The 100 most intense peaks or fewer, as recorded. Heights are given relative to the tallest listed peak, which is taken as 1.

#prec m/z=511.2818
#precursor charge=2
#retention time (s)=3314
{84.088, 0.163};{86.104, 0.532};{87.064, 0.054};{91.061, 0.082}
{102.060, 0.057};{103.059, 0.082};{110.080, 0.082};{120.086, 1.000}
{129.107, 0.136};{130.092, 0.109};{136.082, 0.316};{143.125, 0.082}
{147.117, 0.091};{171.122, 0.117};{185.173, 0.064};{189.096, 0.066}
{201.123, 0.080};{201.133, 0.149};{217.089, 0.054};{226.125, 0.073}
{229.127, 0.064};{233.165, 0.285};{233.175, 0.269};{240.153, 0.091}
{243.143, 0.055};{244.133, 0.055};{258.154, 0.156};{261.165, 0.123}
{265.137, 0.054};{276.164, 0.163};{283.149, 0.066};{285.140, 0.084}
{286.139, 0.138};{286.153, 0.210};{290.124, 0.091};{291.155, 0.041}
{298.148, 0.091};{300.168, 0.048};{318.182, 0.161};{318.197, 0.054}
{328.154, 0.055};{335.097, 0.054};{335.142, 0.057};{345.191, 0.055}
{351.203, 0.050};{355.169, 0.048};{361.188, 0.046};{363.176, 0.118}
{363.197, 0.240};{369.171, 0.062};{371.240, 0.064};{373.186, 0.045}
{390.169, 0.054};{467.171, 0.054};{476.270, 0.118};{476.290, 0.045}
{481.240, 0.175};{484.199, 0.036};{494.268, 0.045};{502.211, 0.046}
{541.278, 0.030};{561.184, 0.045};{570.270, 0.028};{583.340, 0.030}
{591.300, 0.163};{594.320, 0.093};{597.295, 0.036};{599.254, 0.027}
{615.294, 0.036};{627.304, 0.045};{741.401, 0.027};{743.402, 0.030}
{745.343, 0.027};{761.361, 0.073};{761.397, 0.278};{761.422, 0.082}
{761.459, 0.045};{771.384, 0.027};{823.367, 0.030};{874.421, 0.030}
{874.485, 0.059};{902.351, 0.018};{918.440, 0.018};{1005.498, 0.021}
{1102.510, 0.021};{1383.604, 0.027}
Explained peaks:
  147.117 y1
  276.164 y2
  363.197 y3
  476.270 y4
  591.300 y5
  761.397 y7
  874.485 y8
  261.165 b2
  318.182 b3
  130.092 y1-NH3
  258.154 y2-H2O
  345.191 y3-H2O
  743.402 y7-H2O
  243.143 b2-H2O
  300.168 b3-H2O
  120.086 a1
  233.165 a2
  286.139 internal GID
Peptide: FIGIDISEK, probability 0.99
Modifications: none
Monoisotopic mass: 1020.5492 Da
Explained intensity: 38%
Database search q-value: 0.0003

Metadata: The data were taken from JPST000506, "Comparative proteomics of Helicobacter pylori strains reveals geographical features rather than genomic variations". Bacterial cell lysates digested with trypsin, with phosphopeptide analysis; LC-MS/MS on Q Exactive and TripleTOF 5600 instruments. The sample: organism: Helicobacter pylori. Enzyme used for proteolysis: trypsin.